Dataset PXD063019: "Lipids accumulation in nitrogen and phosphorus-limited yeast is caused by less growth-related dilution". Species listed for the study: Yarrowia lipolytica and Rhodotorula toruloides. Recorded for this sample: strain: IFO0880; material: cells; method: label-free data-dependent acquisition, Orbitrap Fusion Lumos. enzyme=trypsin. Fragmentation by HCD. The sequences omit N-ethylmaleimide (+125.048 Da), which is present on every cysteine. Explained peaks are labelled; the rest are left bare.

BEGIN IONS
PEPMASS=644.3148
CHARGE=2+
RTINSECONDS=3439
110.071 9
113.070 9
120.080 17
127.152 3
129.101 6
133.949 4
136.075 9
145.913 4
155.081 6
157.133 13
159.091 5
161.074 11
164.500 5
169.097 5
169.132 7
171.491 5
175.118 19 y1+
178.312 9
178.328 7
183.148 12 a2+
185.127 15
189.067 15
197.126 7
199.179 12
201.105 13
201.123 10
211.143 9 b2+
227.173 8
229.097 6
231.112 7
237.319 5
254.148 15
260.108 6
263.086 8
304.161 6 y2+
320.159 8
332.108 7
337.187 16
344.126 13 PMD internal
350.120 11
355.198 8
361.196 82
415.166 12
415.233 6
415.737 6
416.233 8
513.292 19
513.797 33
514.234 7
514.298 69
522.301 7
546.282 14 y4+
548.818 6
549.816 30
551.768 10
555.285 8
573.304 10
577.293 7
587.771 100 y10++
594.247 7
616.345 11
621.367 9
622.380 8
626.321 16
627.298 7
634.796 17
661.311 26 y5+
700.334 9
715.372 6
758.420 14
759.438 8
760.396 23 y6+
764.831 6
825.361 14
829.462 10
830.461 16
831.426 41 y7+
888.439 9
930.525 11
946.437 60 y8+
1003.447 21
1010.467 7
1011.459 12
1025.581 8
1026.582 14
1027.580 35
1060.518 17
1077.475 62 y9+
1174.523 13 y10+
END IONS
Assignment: LPMDAVDLEER
Confidence in the match: confident
Other candidates: n/a
PTMs: none
Chemical formula: C54H90N14O20S
Calculated monoisotopic mass: 1286.6177 Da
Share of listed intensity explained: 30%
Bond coverage: 9 of 10
Precursor neutral mass: 1286.615 Da
Order not fixed by the main ion series: L8-E9